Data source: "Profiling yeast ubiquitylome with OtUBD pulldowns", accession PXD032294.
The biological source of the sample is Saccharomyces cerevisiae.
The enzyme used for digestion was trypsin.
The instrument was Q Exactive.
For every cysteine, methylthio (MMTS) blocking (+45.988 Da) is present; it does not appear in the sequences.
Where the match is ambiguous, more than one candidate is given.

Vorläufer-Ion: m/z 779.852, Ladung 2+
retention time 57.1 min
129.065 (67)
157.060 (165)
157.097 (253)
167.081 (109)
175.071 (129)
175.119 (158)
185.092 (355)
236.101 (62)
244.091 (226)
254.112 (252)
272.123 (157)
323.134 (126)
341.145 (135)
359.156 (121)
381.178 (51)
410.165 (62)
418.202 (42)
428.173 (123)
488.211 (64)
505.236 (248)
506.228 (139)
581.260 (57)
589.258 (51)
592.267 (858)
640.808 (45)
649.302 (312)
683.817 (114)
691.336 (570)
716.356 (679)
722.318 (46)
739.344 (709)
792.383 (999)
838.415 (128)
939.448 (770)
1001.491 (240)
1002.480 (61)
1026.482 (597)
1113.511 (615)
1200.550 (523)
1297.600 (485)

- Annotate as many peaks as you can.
  y1 +R (175.119); y3 +NE (418.202); y4 +S (505.236); y5 +S (592.267); y6 +V (691.336); y7 +T (792.383); y8 +F (939.448); y9 +S (1026.482); y10 +S (1113.511); y11 +S (1200.550); y12 +P (1297.600); y12^2 (649.302); b2 +SS (175.071); b4 +SP (359.156); y4-17 (488.211); y13-18^2 (683.817); b2-18 (157.060); b3-18 (244.091); b4-18 (341.145); b5-18 (428.173); internal-SP-28 (157.097); internal-SP-18 (167.081); internal-SP (185.092); internal-SSP-18 (254.112); internal-SSP (272.123)

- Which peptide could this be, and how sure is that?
  SSSPSSSFTVSSNER (confidence 99%)

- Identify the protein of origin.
  Inositolphosphotransferase 1 (IPT1, P38954), residues 378 to 392.

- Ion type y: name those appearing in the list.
  y1, y3, y4, y5, y6, y7, y8, y9, y10, y11 and y12.